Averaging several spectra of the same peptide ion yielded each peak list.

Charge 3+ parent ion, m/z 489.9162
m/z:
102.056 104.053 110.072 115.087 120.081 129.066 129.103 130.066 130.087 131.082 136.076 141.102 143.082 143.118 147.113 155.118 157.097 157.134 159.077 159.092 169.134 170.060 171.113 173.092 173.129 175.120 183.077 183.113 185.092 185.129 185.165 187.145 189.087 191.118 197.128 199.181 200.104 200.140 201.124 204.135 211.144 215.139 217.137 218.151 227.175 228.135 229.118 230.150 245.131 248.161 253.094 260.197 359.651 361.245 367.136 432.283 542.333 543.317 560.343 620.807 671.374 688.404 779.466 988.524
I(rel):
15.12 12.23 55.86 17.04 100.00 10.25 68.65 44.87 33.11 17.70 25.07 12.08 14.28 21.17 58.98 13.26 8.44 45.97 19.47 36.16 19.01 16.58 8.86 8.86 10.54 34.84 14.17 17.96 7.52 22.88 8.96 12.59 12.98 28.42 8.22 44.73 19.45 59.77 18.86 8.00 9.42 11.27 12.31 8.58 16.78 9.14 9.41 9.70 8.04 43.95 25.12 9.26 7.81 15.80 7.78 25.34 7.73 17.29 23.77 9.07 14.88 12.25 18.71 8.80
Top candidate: NLDHNWQQALTK - confident
Mods: none
Theoretical neutral mass: 1466.7266 Da
Cleavages seen: 8 of 11
Source protein: 23S rRNA 5-hydroxycytidine C2501 synthase (rlhA, P76104)
Peak assignments: 110.072 = immonium H, 129.103 = y1-H2O, 130.087 = y1-NH3, 147.113 = y1, 159.092 = immonium W, 200.140 = a2, 228.135 = b2, 230.150 = y2-H2O, 248.161 = y2, 361.245 = y3, 367.136 = internal DHN, 432.283 = y4, 542.333 = y5-H2O, 543.317 = y5-NH3, 560.343 = y5, 620.807 = y10^2, 671.374 = y6-NH3, 688.404 = y6, 988.524 = y8

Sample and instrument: Species of origin: Escherichia coli. Fragmentation type: HCD.